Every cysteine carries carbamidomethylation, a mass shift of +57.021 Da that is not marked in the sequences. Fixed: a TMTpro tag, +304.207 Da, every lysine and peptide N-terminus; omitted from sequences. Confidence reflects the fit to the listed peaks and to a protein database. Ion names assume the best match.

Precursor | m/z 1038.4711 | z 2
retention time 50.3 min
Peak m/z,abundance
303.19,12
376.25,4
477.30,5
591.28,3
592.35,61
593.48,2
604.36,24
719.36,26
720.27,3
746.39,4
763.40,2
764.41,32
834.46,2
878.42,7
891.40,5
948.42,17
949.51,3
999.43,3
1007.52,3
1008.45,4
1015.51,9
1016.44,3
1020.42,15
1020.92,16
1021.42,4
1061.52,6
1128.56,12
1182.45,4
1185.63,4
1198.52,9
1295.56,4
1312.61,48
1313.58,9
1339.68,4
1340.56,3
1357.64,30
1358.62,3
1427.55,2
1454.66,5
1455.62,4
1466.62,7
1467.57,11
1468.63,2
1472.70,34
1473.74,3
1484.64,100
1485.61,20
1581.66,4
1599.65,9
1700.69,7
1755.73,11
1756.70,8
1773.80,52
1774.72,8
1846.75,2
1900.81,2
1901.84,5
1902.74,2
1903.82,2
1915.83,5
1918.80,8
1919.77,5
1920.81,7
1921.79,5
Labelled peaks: 303.19 is y2; 604.36 is y4; 719.36 is y5; 834.46 is y6; 891.40 is y7; 948.42 is y8; 1061.52 is y9; 1198.52 is y10; 1312.61 is y11; 1427.55 is y12; 1484.64 is y13; 1599.65 is y14; 1700.69 is y15; 376.25 is b1; 477.30 is b2; 592.35 is b3; 764.41 is b5; 878.42 is b6; 1015.51 is b7; 1128.56 is b8; 1185.63 is b9; 1357.64 is b11; 1472.70 is b12; 1773.80 is b14; 1901.84 is b15; 1295.56 is y11-NH3; 1466.62 is y13-H2O; 1467.57 is y13-NH3; 1581.66 is y14-H2O; 746.39 is b5-H2O; 1339.68 is b11-H2O; 1454.66 is b12-H2O; 1755.73 is b14-H2O; 593.48 is b3 13C; 720.27 is y5 13C; 949.51 is y8 13C; 1016.44 is b7 13C; 1313.58 is y11 13C; 1358.62 is b11 13C; 1468.63 is y13-NH3 13C; 1473.74 is b12 13C; 1485.61 is y13 13C; 1756.70 is b14-H2O 13C; 1774.72 is b14 13C; 1902.74 is b15 13C
Peptide: ATN[Deamidated]GDNHLGGDDWDQR [firm]
Modifications: deamidation on N3
Monoisotopic mass: 2074.9265 Da
Cleavages seen: 14 of 15
Precursor neutral mass: 2074.928 Da

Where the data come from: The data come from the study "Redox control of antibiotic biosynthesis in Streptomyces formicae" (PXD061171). Sample from Streptomyces formicae. Experimental condition: material: whole-cell biomass; medium: SFM agar; time: 5 days growth. The proteins were cleaved with trypsin. Acquisition: CID on Orbitrap Eclipse. Expect fragment mass errors of up to 0.5 m/z.